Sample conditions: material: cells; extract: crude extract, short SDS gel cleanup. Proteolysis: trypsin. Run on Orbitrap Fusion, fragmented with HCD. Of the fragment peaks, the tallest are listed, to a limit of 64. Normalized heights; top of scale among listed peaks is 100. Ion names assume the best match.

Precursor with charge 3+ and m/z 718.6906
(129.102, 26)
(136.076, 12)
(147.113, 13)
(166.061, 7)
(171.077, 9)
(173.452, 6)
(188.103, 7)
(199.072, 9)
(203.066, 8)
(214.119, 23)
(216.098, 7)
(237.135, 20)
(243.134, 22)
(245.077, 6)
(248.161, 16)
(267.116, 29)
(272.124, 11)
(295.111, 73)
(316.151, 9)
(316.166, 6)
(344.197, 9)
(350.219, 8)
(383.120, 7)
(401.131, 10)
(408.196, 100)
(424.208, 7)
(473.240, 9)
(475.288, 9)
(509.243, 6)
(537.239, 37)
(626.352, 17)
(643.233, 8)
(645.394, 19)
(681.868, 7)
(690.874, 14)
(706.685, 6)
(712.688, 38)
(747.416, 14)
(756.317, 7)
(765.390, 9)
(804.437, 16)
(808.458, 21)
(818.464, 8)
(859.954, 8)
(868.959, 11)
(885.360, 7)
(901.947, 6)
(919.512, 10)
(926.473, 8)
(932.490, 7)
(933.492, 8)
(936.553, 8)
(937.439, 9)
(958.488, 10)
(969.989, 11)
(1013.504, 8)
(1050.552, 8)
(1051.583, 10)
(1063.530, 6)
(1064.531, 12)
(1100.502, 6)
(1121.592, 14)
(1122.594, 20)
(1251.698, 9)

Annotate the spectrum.
y1 147.113; y2 248.161; y4 475.288; y6 645.394; y7 808.458; y8 936.553; y9 1051.583; y11 1251.698; y11^2 626.352; y12^2 690.874; y13^2 747.416; y14^2 804.437; y15^2 868.959; y16^2 926.473; y17^2 969.989; y18^2 1013.504; b2 216.098; y1-H2O 129.102; y12-H2O^2 681.868; y15-H2O^2 859.954; b2-NH3 199.072; b4-NH3 401.131; b6-H2O 643.233; b7-H2O 756.317; b8-H2O 885.360; a2 188.103; p-H2O^3 712.688; immonium Y 136.076

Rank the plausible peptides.
QSSDENLESLDKYGINLTK [confident, 99%]
Apparently also in the isolation window: SDLAMTGELTLTGK (2+), giving b2 203.066; b3 316.151; y8 818.464; y9 919.512; y10 1050.552; y11 1121.592